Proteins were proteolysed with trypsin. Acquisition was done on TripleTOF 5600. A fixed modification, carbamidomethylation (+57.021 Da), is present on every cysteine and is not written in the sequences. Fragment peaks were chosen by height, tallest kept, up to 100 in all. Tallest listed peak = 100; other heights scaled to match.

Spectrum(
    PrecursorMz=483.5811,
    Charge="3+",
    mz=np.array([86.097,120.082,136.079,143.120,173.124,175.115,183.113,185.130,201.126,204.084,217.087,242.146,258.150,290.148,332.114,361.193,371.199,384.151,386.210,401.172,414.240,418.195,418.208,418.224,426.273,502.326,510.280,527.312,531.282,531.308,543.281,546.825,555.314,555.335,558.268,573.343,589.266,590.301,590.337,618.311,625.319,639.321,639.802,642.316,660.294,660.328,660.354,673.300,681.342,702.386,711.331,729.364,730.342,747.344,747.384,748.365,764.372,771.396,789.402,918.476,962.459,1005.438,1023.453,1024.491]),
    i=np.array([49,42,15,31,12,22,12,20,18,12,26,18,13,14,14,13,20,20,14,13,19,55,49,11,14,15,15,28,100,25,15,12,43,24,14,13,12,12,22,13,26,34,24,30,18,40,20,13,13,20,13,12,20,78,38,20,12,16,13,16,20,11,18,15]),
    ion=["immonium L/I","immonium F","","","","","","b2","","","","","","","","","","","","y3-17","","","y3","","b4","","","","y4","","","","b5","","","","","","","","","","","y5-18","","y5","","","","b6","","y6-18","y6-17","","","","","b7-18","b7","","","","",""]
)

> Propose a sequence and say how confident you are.
LALQEFSELNER
Estimated confidence: almost certain
Other contenders: none close

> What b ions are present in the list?
b2, b4, b5, b6 and b7.

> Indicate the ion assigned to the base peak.
You are looking at y4 at m/z 531.282, which corresponds to the last 4 residues (LNER), charge 1+.